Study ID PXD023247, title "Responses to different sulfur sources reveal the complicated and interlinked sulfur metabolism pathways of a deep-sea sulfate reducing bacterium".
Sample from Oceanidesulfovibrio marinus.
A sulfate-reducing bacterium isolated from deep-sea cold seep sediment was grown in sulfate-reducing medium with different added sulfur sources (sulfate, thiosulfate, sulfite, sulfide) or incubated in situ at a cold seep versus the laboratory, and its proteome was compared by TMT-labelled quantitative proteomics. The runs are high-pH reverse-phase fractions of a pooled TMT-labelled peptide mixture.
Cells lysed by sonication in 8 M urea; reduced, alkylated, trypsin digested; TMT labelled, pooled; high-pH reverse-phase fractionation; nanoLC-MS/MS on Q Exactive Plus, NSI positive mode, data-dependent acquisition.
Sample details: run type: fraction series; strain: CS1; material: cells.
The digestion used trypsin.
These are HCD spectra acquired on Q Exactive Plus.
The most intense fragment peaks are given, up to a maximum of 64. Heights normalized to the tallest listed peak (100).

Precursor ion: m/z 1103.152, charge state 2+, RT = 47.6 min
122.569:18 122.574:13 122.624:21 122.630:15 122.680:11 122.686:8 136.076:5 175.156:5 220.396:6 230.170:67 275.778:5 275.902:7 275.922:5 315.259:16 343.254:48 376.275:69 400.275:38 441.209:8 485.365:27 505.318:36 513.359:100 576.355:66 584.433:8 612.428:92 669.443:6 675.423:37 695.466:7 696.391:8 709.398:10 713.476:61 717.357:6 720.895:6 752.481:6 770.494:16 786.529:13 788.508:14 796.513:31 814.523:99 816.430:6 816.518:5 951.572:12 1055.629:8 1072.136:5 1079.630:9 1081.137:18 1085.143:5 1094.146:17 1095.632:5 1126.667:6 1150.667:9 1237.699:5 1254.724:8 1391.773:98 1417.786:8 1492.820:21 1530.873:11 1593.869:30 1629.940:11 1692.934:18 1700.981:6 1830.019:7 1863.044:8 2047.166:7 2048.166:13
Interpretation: (+229.16)-LGIVTTPGSAQYIVAEK(+229.16) (99%)
Modified residues: a TMT 6/10/11-plex tag on the N-terminus and a TMT 6/10/11-plex tag on K17
Theoretical neutral mass: 2204.2822 Da
Cleavages seen: 15 of 16
Residues whose order the peaks leave open: P7-G8
Identified fragments: b3 = 513.359, b6 = 814.523, y11 = 1391.773, b4 = 612.428, y1 = 376.275, intact tag = 230.170, y3 = 576.355, b5 = 713.476, b1 = 343.254, b2 = 400.275, y4 = 675.423, y2 = 505.318, b6-H2O = 796.513, y13 = 1593.869, a3 = 485.365, y12 = 1492.820, y14 = 1692.934, parent-H2O²⁺ = 1094.146, a1 = 315.259, y5-H2O = 770.494, y5 = 788.508, a6 = 786.529, y6 = 951.572, b14 = 1629.940, b13 = 1530.873, y8 = 1150.667, y7 = 1079.630, y11²⁺ = 696.391, b9 = 1055.629, y16 = 1863.044, int PGSAQ = 441.209, b12 = 1417.786, a4 = 584.433, b11 = 1254.724, b16 = 1830.019, b5-H2O = 695.466, b10 = 1126.667, b15 = 1700.981, y9 = 1237.699, immonium Y = 136.076